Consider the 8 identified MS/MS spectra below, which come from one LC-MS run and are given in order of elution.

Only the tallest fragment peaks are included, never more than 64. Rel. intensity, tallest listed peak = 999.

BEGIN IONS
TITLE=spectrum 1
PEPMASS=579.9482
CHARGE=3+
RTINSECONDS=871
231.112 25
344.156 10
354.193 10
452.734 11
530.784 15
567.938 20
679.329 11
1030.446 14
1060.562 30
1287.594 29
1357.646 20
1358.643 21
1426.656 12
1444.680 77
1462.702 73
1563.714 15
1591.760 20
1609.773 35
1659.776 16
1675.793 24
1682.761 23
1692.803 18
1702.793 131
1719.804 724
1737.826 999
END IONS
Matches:
#1 QFSAEDRNTAADRTR - probable
Mods: none
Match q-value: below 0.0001
Source protein: TonB-dependent outer membrane channel HutA (hutA, A0A0H3CA06)
Taxon: Caulobacter vibrioides
Order taken from the database: S3-D6, N8-T14
Explained peaks:
| m/z | ion |
|---|---|
| 1737.83 | precursor |
| 1462.70 | y13 |
| 1609.77 | y14 |
| 1060.56 | y9 |
| 1287.59 | y11-NH3 |
| 1358.64 | y12-NH3 |
| 1591.76 | y14-H2O |
| 1357.65 | y12-H2O |
| 530.78 | y9^2 |
| 1563.71 | b14 |
| 679.33 | y12-H2O^2 |
| 452.73 | y8^2 |

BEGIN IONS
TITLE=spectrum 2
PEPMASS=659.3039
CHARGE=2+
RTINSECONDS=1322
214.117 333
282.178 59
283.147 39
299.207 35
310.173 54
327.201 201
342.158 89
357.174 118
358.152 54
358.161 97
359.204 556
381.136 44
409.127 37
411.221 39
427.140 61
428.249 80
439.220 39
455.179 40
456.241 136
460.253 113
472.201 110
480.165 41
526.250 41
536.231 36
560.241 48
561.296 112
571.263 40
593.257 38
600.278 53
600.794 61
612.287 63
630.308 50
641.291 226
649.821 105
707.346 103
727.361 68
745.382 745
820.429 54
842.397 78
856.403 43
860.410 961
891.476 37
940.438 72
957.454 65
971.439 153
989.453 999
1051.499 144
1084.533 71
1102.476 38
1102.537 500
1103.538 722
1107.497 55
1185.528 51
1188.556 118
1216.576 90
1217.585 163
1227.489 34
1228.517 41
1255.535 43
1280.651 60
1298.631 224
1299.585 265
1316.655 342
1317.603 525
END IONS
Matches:
#1 EHC(+57.02)AIQEAGFR - probable
Mods: carbamidomethylation on C3
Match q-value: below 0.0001
Source protein: Error-prone DNA polymerase (dnaE2, B8H427)
Taxon: Caulobacter vibrioides
Order taken from the database: Q6-R11
Explained peaks:
| m/z | ion |
|---|---|
| 1317.60 | precursor |
| 1051.50 | y9 |
| 1188.56 | y10 |
| 707.35 | y6 |
| 427.14 | b3 |
| 820.43 | y7 |
| 480.17 | b4-H2O |
| 526.25 | y9^2 |
| 409.13 | b3-H2O |
Further peaks fit a co-eluting peptide: VNIEDSPTTPSR (2+), giving b2 214.12, b3 327.20, y3 359.20, y4 460.25, y5 561.30, y7 745.38, b8 856.40, y8 860.41, b9 957.45, y9 989.45, y10 1102.54, y11 1216.58

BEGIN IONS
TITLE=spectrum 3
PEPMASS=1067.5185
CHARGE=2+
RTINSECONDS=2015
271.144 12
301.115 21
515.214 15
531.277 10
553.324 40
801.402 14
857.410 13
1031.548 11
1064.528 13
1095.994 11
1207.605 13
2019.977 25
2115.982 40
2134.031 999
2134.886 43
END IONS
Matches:
#1 NDAVDVEIAPSAHFDHGLAR - probable
Mods: none
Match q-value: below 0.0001
Source protein: FtsZ-localized protein C (fzlC, A0A0H3C3S1)
Taxon: Caulobacter vibrioides
Order taken from the database: D2-A3, V4-D5, V6-A9, P10-D15, H16-R20
Explained peaks:
| m/z | ion |
|---|---|
| 2134.03 | precursor |
| 553.32 | y5 |
| 2019.98 | y19 |
| 301.12 | b3 |
| 515.21 | b5 |
| 801.40 | y15-H2O^2 |
| 1207.61 | y11 |

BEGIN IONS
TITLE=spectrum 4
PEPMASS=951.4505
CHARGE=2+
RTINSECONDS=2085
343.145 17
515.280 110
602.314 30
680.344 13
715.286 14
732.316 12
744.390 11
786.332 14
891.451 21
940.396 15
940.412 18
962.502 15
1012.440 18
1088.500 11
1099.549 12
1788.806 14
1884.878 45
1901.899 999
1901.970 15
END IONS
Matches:
#1 LSC(+57.02)ANWAHAFAASPGVDK - probable
Mods: carbamidomethylation on C3
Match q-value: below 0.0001
Source protein: Phosphogluconate dehydratase (edd, A0A0H3CB86)
Taxon: Caulobacter vibrioides
Order taken from the database: S2-W6, P14-K18
Explained peaks:
| m/z | ion |
|---|---|
| 1901.90 | precursor |
| 515.28 | y5 |
| 602.31 | y6 |
| 891.45 | y9 |
| 940.41 | b8 |
| 343.15 | b3-H2O |
| 962.50 | y10 |
| 786.33 | b7-NH3 |
| 715.29 | b6-NH3 |
| 1788.81 | y17 |
| 732.32 | b6 |
| 1099.55 | y11 |
| 744.39 | y8 |

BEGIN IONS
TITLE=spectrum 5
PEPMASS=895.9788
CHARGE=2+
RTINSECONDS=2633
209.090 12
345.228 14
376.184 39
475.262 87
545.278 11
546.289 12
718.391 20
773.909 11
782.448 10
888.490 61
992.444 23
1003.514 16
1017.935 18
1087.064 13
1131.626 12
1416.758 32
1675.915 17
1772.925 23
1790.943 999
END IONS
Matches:
#1 DIFVANKDAVLEMLGR - confident
Mods: none
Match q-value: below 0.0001
Source protein: prephenate dehydrogenase (CCNA_02307, A0A0H3CA35)
Taxon: Caulobacter vibrioides
Order taken from the database: I2-F3, A9-V10, L11-M13, L14-R16
Explained peaks:
| m/z | ion |
|---|---|
| 1790.94 | precursor |
| 475.26 | b4 |
| 888.49 | y8 |
| 376.18 | b3 |
| 718.39 | y6 |
| 1675.92 | y15 |
| 1003.51 | y9 |
| 345.23 | y3 |
| 546.29 | b5 |
| 1131.63 | y10 |

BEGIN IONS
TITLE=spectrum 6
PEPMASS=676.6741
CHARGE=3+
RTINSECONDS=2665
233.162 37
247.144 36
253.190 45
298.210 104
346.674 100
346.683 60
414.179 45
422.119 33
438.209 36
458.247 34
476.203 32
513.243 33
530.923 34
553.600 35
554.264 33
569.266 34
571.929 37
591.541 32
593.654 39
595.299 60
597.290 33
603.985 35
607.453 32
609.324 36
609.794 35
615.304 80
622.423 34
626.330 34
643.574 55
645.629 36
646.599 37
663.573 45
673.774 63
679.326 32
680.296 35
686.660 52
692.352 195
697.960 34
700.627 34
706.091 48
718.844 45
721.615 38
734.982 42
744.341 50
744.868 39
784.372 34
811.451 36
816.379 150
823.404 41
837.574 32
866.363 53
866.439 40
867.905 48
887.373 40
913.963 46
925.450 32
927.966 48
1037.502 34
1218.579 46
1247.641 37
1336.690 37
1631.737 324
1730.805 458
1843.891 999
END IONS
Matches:
#1 ALLVFEHPAGDWPWAYR - probable
Mods: none
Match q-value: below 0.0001
Source protein: Aldose 1-epimerase (CCNA_03432, A0A0H3CCA0)
Taxon: Caulobacter vibrioides
Order taken from the database: A1-L2, F5-H7, P8-W12, W14-R17
Explained peaks:
| m/z | ion |
|---|---|
| 1843.89 | y15 |
| 1730.81 | y14 |
| 1631.74 | y13 |
| 692.35 | y5 |
| 816.38 | y13^2 |
| 298.21 | b3 |
| 615.30 | y15^3 |
| 346.68 | y5^2 |
| 595.30 | y4 |
| 1218.58 | y10 |
| 414.18 | int FEH |
| 1336.69 | b12 |
| 247.14 | int VF |
| 609.79 | y10^2 |
| 513.24 | int VFEH |

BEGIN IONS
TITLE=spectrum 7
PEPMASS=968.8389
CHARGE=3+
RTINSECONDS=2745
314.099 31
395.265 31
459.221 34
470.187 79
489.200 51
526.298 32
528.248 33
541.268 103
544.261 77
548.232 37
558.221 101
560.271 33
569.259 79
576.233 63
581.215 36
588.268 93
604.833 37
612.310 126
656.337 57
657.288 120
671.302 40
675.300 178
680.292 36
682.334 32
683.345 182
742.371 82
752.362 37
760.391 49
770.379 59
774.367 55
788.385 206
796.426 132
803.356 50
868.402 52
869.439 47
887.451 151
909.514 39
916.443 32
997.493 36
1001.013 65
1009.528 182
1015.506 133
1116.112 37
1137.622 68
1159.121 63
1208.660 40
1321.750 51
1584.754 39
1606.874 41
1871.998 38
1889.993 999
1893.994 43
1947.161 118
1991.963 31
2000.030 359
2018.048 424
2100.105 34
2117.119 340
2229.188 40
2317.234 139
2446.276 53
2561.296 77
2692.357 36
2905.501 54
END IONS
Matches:
#1 VLMDESLVQPGEGEVIADLIIAAHADAK - confident
Mods: none
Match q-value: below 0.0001
Source protein: Nucleoid-associated protein CCNA_00269 (CCNA_00269, B8GYD9)
Taxon: Caulobacter vibrioides
Order taken from the database: V1-L2, P10-E12, G13-V15, D18-L19, H24-K28
Explained peaks:
| m/z | ion |
|---|---|
| 1889.99 | y19 |
| 2018.05 | y20 |
| 2000.03 | y20-H2O |
| 2117.12 | y21 |
| 788.39 | b7 |
| 683.35 | y7 |
| 1009.53 | y20^2 |
| 675.30 | b6 |
| 887.45 | b8 |
| 2317.23 | y23 |
| 1015.51 | b9 |
| 796.43 | y8 |
| 612.31 | y6 |
| 657.29 | b6-H2O |
| 541.27 | y5 |
| 588.27 | b5 |
| 470.19 | int PGEGE |
| 569.26 | int PGEGEV |
| 2561.30 | y25 |
| 1137.62 | y11 |
| 1001.01 | y20-NH3^2 |
| 1159.12 | y23^2 |
| 770.38 | b7-H2O |
| 2446.28 | y24 |
| 1321.75 | y13 |
| 489.20 | int LMDE |
| 760.39 | a7 |
| 869.44 | b8-H2O |
| 1606.87 | y16 |
| 1208.66 | y12 |
| 909.51 | y9 |
| 604.83 | y12^2 |
| 2692.36 | y26 |
| 997.49 | b9-H2O |
| 2100.11 | y21-NH3 |
| 459.22 | b4 |
| 560.27 | a5 |

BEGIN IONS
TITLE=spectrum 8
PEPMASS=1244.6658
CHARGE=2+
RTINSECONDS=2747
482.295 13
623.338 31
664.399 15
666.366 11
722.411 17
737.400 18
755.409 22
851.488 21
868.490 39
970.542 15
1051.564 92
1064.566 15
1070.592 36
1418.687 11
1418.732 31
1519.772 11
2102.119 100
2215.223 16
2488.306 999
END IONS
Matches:
#1 WSLPVTAITTPWAAGDVVYVVDK - probable
Mods: none
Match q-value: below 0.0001
Source protein: Beta-barrel assembly machine (BAM) protein BamB (bamB, A0A0H3C8T6)
Taxon: Caulobacter vibrioides
Order taken from the database: W1-S2, P4-A7, P11-A13, A14-V17, Y19-K23
Explained peaks:
| m/z | ion |
|---|---|
| 2488.31 | precursor |
| 2102.12 | y20 |
| 1051.56 | y20^2 |
| 868.49 | b8 |
| 1070.59 | b10 |
| 1418.73 | y13 |
| 623.34 | y5 |
| 755.41 | b7 |
| 737.40 | b7-H2O |
| 722.41 | y6 |
| 2215.22 | y21 |
| 1064.57 | y10 |
| 482.30 | int PVTAI |
| 666.37 | b6-H2O |
| 1519.77 | y14 |

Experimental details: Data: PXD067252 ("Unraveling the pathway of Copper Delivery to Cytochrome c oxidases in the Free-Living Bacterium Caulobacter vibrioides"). Source species: Caulobacter vibrioides NA1000. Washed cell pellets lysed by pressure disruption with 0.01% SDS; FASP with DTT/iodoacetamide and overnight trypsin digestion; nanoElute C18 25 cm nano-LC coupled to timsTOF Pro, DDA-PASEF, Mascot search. Experimental condition: strain: NA1000; material: whole cells. Digestion: trypsin. Measured on timsTOF Pro.